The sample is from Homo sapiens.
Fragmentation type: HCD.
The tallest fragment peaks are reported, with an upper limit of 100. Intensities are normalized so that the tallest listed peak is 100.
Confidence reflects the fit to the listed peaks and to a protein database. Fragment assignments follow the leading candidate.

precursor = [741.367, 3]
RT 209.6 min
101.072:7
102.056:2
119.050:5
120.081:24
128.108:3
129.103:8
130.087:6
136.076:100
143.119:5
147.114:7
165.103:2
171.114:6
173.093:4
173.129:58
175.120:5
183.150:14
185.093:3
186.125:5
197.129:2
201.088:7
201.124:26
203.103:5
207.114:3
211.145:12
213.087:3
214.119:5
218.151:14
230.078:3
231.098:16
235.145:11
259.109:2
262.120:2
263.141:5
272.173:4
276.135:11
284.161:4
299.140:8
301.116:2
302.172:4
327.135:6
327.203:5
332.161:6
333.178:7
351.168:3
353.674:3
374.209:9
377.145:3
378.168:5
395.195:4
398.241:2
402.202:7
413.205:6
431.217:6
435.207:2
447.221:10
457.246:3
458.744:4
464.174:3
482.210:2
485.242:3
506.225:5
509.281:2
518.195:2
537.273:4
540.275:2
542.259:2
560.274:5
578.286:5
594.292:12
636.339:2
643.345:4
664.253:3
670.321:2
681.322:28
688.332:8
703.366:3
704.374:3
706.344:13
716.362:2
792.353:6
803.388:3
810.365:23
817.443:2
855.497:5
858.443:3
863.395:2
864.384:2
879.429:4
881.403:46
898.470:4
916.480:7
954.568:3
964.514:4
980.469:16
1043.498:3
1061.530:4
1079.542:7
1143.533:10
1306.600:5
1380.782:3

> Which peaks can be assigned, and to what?
* 147.114 = y_1
* 218.151 = y_2
* 333.178 = y_3
* 447.221 = y_4
* 594.292 = y_5
* 681.322 = y_6
* 810.365 = y_7
* 881.403 = y_8
* 980.469 = y_9
* 1143.533 = y_10
* 1306.600 = y_11
* 201.124 = b_2
* 302.172 = b_3
* 431.217 = b_4
* 578.286 = b_5
* 706.344 = b_6
* 803.388 = b_7
* 916.480 = b_8
* 1079.542 = b_9
* 129.103 = y_1-H2O
* 130.087 = y_1-NH3
* 332.161 = y_6-H2O 2+
* 792.353 = y_7-H2O
* 863.395 = y_8-H2O
* 864.384 = y_8-NH3
* 284.161 = b_3-H2O
* 413.205 = b_4-H2O
* 560.274 = b_5-H2O
* 688.332 = b_6-H2O
* 898.470 = b_8-H2O
* 1061.530 = b_9-H2O
* 173.129 = a_2
* 143.119 = int. VA-CO
* 171.114 = int. VA
* 173.093 = int. AE-CO
* 183.150 = int. PL-CO
* 201.088 = int. AE
* 203.103 = int. TE-CO
* 211.145 = int. PL
* 213.087 = int. TE-H2O
* 230.078 = int. ND
* 231.098 = int. TE
* 235.145 = int. YV-CO
* 262.120 = int. FN
* 263.141 = int. YV
* 276.135 = int. FQ
* 299.140 = int. YY-CO
* 301.116 = int. NDA
* 327.135 = int. YY
* 374.209 = int. PLY
* 377.145 = int. FND
* 378.168 = int. TEF
* 506.225 = int. TEFQ
* 537.273 = int. PLYY
* 636.339 = int. PLYYV
* 101.072 = immonium Q
* 102.056 = immonium E
* 120.081 = immonium F
* 136.076 = immonium Y

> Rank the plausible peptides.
{"TVTEFQPLYYVAESFNDAK": "99%"}

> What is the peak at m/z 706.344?
For m/z 706.344, the assignment is b_6: the first 6 residues (TVTEFQ), charge 1+.

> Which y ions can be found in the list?
y1, y2, y3, y4, y5, y6, y7, y8, y9, y10 and y11.

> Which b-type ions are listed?
b2, b3, b4, b5, b6, b7, b8 and b9.